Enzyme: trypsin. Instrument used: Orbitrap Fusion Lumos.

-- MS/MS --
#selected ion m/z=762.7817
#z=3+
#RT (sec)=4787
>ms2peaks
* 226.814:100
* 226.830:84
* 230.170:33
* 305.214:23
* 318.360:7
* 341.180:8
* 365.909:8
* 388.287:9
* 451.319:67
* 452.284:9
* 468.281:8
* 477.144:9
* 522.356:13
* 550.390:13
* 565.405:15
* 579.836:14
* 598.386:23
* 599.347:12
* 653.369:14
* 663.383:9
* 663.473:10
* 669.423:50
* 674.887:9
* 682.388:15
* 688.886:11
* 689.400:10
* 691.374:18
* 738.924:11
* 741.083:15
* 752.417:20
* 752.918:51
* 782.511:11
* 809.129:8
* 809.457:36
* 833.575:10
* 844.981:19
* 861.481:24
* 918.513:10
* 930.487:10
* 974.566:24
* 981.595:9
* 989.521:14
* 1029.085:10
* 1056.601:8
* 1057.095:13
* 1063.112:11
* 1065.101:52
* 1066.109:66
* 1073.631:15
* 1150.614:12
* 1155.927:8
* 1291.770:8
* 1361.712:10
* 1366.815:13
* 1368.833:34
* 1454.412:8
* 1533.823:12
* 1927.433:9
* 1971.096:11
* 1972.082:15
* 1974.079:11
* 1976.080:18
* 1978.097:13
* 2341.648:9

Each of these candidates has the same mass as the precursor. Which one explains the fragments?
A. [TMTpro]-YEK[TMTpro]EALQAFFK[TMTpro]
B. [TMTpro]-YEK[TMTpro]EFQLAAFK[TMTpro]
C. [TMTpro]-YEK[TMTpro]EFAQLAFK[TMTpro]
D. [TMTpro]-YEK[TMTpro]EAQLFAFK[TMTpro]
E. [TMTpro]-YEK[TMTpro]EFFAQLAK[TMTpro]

Answer: C, [TMTpro]-YEK[TMTpro]EFAQLAFK[TMTpro]. Match counts for b and y ions: 6 for A, 10 for B, 13 for C, 8 for D and 7 for E.

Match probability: 0.99
Annotated peaks:
451.319: y1
598.386: y2
669.423: y3
782.511: y4
981.595: y6
468.281: b1
579.836: b4^2+
653.369: b5^2+
688.886: b6^2+
752.918: b7^2+
809.457: b8^2+
844.981: b9^2+
918.513: b10^2+
305.214: intact tag